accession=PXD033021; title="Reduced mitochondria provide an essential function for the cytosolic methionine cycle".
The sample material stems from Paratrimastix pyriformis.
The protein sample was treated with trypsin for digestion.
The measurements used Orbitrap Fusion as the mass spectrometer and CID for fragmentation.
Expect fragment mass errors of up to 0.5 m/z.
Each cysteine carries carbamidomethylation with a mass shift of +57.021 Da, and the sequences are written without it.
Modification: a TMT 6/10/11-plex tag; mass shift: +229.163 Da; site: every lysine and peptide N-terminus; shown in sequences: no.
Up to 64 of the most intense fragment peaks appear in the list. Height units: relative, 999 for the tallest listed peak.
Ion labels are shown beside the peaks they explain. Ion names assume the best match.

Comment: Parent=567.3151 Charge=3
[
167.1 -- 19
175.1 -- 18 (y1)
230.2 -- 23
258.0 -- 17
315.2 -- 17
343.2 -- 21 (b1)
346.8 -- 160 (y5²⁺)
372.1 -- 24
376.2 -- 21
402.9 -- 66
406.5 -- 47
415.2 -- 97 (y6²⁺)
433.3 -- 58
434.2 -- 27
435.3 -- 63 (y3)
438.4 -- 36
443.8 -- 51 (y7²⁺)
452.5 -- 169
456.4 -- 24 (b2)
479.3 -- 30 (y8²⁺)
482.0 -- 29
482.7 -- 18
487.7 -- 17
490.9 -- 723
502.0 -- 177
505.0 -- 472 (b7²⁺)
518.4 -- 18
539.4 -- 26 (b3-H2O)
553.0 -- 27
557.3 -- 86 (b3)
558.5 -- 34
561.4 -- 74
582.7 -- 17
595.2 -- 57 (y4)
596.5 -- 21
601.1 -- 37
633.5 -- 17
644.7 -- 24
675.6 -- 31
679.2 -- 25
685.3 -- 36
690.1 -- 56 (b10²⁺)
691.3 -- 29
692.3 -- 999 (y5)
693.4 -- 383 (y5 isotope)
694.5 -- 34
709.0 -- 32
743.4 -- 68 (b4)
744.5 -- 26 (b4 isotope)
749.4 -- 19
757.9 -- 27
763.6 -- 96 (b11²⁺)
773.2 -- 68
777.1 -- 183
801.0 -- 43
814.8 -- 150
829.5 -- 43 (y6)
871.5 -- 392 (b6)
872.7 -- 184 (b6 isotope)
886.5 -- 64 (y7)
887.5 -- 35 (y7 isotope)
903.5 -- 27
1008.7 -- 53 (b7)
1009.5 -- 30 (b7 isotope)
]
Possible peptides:
#1 LLTWAGHPCLFR (very high, 99%)
Modified residues: only the fixed ones; Elemental formula: C77[13C]4H123N20[15N]O17S; Monoisotopic mass: 1698.9231 Da; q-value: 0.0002; Source protein: E3 ubiquitin-protein ligase HERC2 (PAPYR_6903, A0ABQ8UH86); Protein positions: 2535-2546; Taxon: Paratrimastix pyriformis; Observed mass: 1698.923 Da; Residues the ladder does not order: none